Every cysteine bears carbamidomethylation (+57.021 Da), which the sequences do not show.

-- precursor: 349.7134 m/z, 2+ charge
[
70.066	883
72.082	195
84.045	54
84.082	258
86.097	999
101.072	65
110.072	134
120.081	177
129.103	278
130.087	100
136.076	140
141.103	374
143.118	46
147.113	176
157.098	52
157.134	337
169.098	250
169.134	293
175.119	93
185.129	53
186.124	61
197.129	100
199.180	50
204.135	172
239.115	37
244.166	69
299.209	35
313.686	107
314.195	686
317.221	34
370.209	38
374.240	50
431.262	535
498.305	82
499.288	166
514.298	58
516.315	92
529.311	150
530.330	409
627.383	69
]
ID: APVGGLGK (0.99)
Modified residues: none
Formula: C31H55N9O9
Backbone bonds with an ion: 7 of 7
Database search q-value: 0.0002
Source protein: Ubiquitin-protein ligase E3A (Ube3a, O08759)
Position in protein: 810-817
Residues the ladder does not order: none
Peak identities: {"70.066": "immonium P", "72.082": "immonium V", "84.082": "immonium K-17", "86.097": "immonium L/I", "129.103": "y(1)-18", "130.087": "y(1)-17", "141.103": "a(2)", "147.113": "y(1)", "157.098": "VG internal", "169.098": "b(2)", "169.134": "PV-28 internal", "186.124": "y(2)-18", "197.129": "PV internal", "204.135": "y(2)", "299.209": "y(3)-18", "314.195": "y(7)^2", "317.221": "y(3)", "374.240": "y(4)", "431.262": "y(5)", "530.330": "y(6)", "627.383": "y(7)"}

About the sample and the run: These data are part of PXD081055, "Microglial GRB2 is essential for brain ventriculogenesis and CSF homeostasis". Taxonomy: Mus musculus. Protease: trypsin. Instrument used: Q Exactive Plus. Fragmentation used: HCD.